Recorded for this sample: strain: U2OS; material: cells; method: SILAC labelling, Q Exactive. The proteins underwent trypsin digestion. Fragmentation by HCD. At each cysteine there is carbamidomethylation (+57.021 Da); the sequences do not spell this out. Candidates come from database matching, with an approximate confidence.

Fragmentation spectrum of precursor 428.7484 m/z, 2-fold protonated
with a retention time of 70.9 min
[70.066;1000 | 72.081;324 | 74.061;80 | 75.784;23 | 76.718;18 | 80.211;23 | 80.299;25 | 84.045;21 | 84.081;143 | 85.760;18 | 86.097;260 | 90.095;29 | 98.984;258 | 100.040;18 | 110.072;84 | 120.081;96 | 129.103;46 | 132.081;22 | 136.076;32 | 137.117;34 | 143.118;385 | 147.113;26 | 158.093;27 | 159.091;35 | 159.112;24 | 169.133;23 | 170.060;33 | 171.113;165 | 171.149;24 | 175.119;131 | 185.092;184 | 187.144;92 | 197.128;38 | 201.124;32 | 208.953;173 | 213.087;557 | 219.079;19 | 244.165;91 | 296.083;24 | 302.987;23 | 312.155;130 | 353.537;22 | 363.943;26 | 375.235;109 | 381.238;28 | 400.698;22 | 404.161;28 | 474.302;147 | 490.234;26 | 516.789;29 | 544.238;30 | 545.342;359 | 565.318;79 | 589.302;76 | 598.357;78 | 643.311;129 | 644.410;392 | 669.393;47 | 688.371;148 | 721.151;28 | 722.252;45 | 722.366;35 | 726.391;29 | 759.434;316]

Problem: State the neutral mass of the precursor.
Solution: By the relation M = (m/z − 1.00728) × 2, M is 855.482 Da.

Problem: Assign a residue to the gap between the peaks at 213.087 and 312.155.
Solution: Subtraction gives 99.068, which matches the residue mass of valine (V) (99.068).

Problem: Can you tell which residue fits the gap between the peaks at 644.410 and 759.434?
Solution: It works out to 115.024, which fits asparagine (N) with deamidation (residue mass 115.027).

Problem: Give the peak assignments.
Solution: {"y1": 175.119, "y3": 375.235, "y4": 474.302, "y5": 545.342, "y6": 644.410, "y7": 759.434, "b2": 213.087, "b3": 312.155, "y1-17": 158.093, "a2": 185.092, "int VA-28": 143.118, "int VA": 171.113, "int LS": 201.124, "Imm-P": 70.066, "Imm-V": 72.081, "Imm-L/I": 86.097}

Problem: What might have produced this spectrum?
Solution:
1) PN(deam)VAVLSR [high, 99%]

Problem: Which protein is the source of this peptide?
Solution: Phospholipid-transporting ATPase ABCA3 (ABCA3, Q99758), residues 333 to 340.

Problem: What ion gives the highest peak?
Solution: Identity of m/z 70.066: Imm-P - the immonium ion of proline.